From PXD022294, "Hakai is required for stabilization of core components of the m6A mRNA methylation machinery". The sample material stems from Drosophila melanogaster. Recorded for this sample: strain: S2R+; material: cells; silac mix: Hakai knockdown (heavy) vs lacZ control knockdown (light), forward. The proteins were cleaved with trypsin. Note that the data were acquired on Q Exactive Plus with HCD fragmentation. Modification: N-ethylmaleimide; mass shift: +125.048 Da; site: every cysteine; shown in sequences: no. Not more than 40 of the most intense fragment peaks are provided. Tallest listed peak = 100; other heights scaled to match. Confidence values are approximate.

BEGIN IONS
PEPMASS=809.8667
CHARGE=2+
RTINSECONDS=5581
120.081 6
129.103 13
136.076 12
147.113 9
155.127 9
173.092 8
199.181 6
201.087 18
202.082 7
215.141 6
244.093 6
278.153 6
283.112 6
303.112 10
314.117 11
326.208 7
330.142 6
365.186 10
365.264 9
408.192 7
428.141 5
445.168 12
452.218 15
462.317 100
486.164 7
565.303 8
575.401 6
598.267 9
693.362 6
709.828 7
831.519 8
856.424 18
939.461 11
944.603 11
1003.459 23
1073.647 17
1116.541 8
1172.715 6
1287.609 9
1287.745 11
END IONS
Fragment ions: y8 = 1003.459 | y7 = 856.424 | b2 = 201.087 | y4 = 452.218 | y1-H2O = 129.103 | immonium Y = 136.076 | y8-CH4SO = 939.461 | b3-H2O = 314.117 | int. MGN = 303.112 | y3 = 365.186 | y11 = 1287.609 | b6-H2O = 598.267 | y1 = 147.113 | y9 = 1116.541 | y5 = 565.303 | a2 = 173.092 | b5-NH3 = 486.164 | y12(2+) = 709.828 | y6 = 693.362 | y2 = 278.153
Matches:
#1 EAMGNIM[+15.9949]YQLSSMK: 99%
Mods: oxidation on M7
Chemical formula: C67H111N17O23S3
Theoretical neutral mass: 1617.7201 Da
Share of listed intensity explained: 47%
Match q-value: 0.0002
Precursor neutral mass: 1617.719 Da